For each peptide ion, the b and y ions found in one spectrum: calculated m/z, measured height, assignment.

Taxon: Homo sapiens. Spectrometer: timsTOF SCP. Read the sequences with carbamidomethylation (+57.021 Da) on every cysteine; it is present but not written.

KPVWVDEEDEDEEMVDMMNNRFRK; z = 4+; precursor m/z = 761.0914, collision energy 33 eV
1. 325.223 = 30% b3
2. 492.245 = 24% b8^2
3. 511.303 = 32% b4
4. 548.779 = 32% y8^2
5. 549.759 = 33% b9^2
6. 606.292 = 46% y9^2
7. 610.371 = 18% b5
8. 614.280 = 12% b10^2
9. 655.826 = 100% y10^2
10. 671.794 = 17% b11^2
11. 721.347 = 51% y11^2
12. 725.398 = 13% b6
13. 736.315 = 23% b12^2
14. 785.868 = 43% y12^2
15. 800.836 = 19% b13^2
16. 850.389 = 26% y13^2
17. 854.441 = 12% b7
18. 866.356 = 23% b14^2
19. 907.903 = 49% y14^2
20. 915.891 = 32% b15^2
21. 972.424 = 25% y15^2
22. 973.404 = 28% b16^2
23. 983.483 = 23% b8
24. 1029.938 = 23% y16^2
25. 1098.510 = 13% b9
26. 1218.487 = 22% b20^2
27. 1227.553 = 8% b10
28. 1342.580 = 13% b11

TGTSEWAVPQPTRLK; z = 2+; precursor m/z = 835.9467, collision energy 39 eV
1. 517.346 = 29% y4
2. 733.315 = 80% b7
3. 839.510 = 100% y7
4. 929.436 = 72% b9
5. 938.578 = 49% y8
6. 1009.615 = 44% y9

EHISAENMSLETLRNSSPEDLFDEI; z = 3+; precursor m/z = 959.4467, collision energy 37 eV
1. 376.171 = 69% y3
2. 380.193 = 61% b3
3. 523.240 = 100% y4
4. 751.351 = 6% y6
5. 781.348 = 60% b7
6. 806.393 = 58% b14^2
7. 863.415 = 58% b15^2
8. 950.447 = 79% b17^2
9. 977.446 = 50% y8
10. 999.420 = 36% b9
11. 1063.495 = 46% b19^2
12. 1064.478 = 38% y9
13. 1177.550 = 33% b21^2
14. 1251.084 = 61% b22^2

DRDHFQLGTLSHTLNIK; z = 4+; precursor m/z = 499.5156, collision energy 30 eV
1. 336.148 = 77% b5^2
2. 363.219 = 54% y6^2
3. 374.240 = 19% y3
4. 387.162 = 25% b3
5. 400.178 = 56% b6^2
6. 406.735 = 42% y7^2
7. 456.720 = 57% b7^2
8. 485.230 = 40% b8^2
9. 487.324 = 50% y4
10. 513.801 = 29% y9^2
11. 524.221 = 79% b4
12. 535.754 = 64% b9^2
13. 542.311 = 61% y10^2
14. 588.372 = 37% y5
15. 592.296 = 89% b10^2
16. 598.854 = 96% y11^2
17. 635.812 = 100% b11^2
18. 671.290 = 80% b5
19. 704.342 = 58% b12^2
20. 725.430 = 21% y6
21. 754.866 = 52% b13^2
22. 799.348 = 48% b6
23. 812.462 = 27% y7
24. 868.429 = 43% b15^2
25. 912.432 = 39% b7
26. 969.454 = 15% b8
27. 1070.501 = 17% b9
28. 1083.616 = 28% y10
29. 1270.617 = 32% b11

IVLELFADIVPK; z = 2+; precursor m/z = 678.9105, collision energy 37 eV
1. 213.160 = 76% b2
2. 244.166 = 40% y2
3. 326.244 = 100% b3
4. 343.234 = 70% y3
5. 455.286 = 94% b4
6. 456.318 = 71% y4
7. 568.370 = 62% b5
8. 571.345 = 50% y5
9. 642.382 = 48% y6
10. 715.439 = 36% b6
11. 786.476 = 57% b7
12. 789.451 = 88% y7
13. 901.503 = 31% b8
14. 902.535 = 43% y8
15. 1014.587 = 35% b9
16. 1031.577 = 46% y9
17. 1144.661 = 49% y10

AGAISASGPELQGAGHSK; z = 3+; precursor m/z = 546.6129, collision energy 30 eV
1. 200.103 = 34% b3
2. 313.187 = 17% b4
3. 371.204 = 34% y3
4. 399.217 = 27% y8^2
5. 400.219 = 13% b5
6. 428.225 = 51% y4
7. 471.256 = 33% b6
8. 499.262 = 34% y5
9. 512.265 = 90% y10^2
10. 540.775 = 94% y11^2
11. 556.284 = 87% y6
12. 558.288 = 24% b7
13. 584.291 = 100% y12^2
14. 615.310 = 24% b8
15. 619.810 = 50% y13^2
16. 663.326 = 40% y14^2
17. 684.342 = 34% y7
18. 702.847 = 6% b16^2
19. 712.362 = 26% b9
20. 719.868 = 25% y15^2
21. 797.426 = 39% y8
22. 841.405 = 29% b10
23. 926.469 = 14% y9
24. 1023.522 = 29% y10
25. 1080.543 = 15% y11
26. 1167.575 = 20% y12

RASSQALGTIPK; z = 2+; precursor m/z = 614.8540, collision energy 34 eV
1. 244.166 = 100% y2
2. 357.250 = 25% y3
3. 402.210 = 38% b4
4. 458.297 = 52% y4
5. 515.319 = 64% y5
6. 530.268 = 27% b5
7. 601.305 = 44% b6
8. 699.440 = 41% y7
9. 714.389 = 18% b7
10. 771.411 = 30% b8
11. 872.458 = 35% b9
12. 985.543 = 49% b10

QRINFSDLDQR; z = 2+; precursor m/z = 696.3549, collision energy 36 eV
1. 285.167 = 100% b2
2. 303.178 = 60% y2
3. 531.289 = 98% y4
4. 733.348 = 74% y6
5. 861.421 = 81% b7
6. 994.459 = 48% y8
7. 1089.532 = 94% b9

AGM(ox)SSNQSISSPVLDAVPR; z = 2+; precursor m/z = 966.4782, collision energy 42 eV
1. 272.172 = 66% y2
2. 450.165 = 66% b5
3. 670.388 = 100% y6
4. 692.267 = 92% b7
5. 779.299 = 55% b8
6. 866.509 = 51% y8
7. 892.383 = 52% b9

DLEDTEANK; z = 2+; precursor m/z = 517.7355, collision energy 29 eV
1. 229.118 = 44% b2
2. 261.156 = 16% y2
3. 332.193 = 57% y3
4. 358.161 = 28% b3
5. 461.235 = 51% y4
6. 562.283 = 60% y5
7. 677.310 = 47% y6
8. 703.278 = 21% b6
9. 806.353 = 100% y7